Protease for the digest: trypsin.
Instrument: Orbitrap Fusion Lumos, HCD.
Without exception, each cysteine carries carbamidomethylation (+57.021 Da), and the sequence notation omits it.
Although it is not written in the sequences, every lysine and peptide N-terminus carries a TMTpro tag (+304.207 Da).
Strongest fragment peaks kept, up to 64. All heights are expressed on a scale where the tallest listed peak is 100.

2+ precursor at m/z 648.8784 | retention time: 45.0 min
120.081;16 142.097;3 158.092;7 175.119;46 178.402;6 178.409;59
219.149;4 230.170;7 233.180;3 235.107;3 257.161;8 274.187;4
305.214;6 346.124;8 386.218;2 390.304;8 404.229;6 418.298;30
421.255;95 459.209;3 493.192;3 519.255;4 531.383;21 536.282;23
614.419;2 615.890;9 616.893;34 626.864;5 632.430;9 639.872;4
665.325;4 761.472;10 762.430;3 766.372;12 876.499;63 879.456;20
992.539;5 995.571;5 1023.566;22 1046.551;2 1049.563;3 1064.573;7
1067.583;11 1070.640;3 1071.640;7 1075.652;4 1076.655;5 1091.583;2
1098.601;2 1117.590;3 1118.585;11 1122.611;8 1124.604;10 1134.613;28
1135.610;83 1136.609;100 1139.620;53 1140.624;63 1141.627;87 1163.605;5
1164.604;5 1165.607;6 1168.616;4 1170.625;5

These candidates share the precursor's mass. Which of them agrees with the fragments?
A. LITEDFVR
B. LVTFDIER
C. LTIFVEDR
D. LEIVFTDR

The answer is A. Matches (b and y ions) = 13 for A, 3 for B, 5 for C and 3 for D.

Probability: 0.99
Peak annotations:
421.255 y_3
876.499 b_5
175.119 y_1
418.298 b_1
536.282 y_4
1023.566 b_6
531.383 b_2
879.456 y_7
120.081 imm(F)
766.372 y_6
761.472 b_4
632.430 b_3
390.304 a_1
346.124 int. TED
257.161 y_2-NH3
158.092 y_1-NH3
305.214 cleaved tag
404.229 y_3-NH3
995.571 a_6
274.187 y_2
519.255 y_4-NH3
665.325 y_5
639.872 precursor-H2O 2+
459.209 int. ITED
493.192 int. TEDF
614.419 b_3-H2O